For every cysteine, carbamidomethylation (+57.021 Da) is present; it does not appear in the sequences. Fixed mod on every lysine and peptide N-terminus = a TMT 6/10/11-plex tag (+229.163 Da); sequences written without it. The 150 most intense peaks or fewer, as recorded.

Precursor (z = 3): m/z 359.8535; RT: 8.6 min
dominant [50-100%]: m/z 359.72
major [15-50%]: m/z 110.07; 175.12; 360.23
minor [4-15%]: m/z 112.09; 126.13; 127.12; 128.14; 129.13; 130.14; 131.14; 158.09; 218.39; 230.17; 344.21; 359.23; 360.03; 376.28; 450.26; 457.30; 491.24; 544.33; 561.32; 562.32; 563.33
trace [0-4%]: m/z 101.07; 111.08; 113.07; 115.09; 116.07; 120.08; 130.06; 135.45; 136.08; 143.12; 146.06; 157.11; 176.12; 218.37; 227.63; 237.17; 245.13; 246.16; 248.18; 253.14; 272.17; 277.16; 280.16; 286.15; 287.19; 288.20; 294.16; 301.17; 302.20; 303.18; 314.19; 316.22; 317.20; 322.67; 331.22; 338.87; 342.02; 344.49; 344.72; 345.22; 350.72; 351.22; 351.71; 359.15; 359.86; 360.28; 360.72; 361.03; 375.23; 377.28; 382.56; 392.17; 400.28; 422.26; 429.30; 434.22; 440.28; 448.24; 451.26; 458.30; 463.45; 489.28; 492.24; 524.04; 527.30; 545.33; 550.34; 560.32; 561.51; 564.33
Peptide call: GYHGMQR
Certainty: secure
Alternatives: none
Chemical formula: C43[13C]4H73N14[15N]O12S; Monoisotopic mass: 1076.5388 Da; Error: -0.2 ppm; Intensity explained: 35%; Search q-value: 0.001; Neutral mass: 1076.539 Da; Stretches of unproven order: none
Ions assigned: 110.07 immonium H | 175.12 y1+ | 131.14 reporter | 128.14 reporter | 129.13 reporter | 127.12 reporter | 130.14 reporter | 126.13 reporter | 230.17 tag ion | 491.24 y4+ | 158.09 y1-NH3+ | 450.26 b2+ | 112.09 immonium R-NH3 | 422.26 a2+ | 287.19 b1+ | 136.08 immonium Y | 294.16 b3++ | 176.12 y1+ isotope | 434.22 y3+ | 492.24 y4+ isotope | 451.26 b2+ isotope | 359.86 p+++ | 322.67 b4++ | 111.08 immonium H isotope | 101.07 immonium Q | 303.18 y2+ | 157.11 y1-H2O+ | 286.15 y2-NH3+

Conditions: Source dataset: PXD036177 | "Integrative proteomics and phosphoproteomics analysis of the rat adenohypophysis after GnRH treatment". The origin of the sample is Rattus norvegicus. Conditions of this sample: material: adenohypophysis; multiplexed conditions: negative control and GnRH (gonadorelin) treated. Protease used: trypsin. The measurements used Q Exactive HF as the mass spectrometer and HCD for fragmentation.